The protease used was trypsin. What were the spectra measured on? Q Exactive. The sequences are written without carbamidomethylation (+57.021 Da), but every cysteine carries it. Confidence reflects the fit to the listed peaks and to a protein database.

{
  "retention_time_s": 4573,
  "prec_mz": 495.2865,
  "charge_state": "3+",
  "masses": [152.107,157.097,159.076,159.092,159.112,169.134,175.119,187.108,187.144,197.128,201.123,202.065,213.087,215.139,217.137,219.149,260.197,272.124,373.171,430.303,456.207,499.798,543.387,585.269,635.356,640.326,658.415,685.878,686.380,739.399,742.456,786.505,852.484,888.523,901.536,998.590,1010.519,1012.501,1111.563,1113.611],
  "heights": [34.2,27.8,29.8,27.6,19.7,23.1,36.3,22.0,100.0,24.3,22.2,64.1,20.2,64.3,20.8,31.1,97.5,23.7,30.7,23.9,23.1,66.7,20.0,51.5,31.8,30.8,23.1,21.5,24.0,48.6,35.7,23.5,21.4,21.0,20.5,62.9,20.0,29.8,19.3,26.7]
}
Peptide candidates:
#1 LTGVDPDKDIAVLK | 99%
Calculated mass: 1482.8294 Da; Error: +5.6 ppm; Precursor neutral mass: 1482.838 Da
Identified fragments: 260.20 y(2) | 430.30 y(4) | 543.39 y(5) | 658.42 y(6) | 786.51 y(7) | 901.54 y(8) | 998.59 y(9) | 499.80 y(9) 2+ | 1113.61 y(10) | 635.36 y(12) 2+ | 685.88 y(13) 2+ | 215.14 b(2) | 197.13 b(2)-H2O | 187.14 a(2) | 157.10 GV internal | 159.08 TG internal | 213.09 DP internal | 272.12 GVD internal | 373.17 TGVD internal | 456.21 DPDK internal | 640.33 PDKDIA internal | 686.38 y(13) 2+ iso1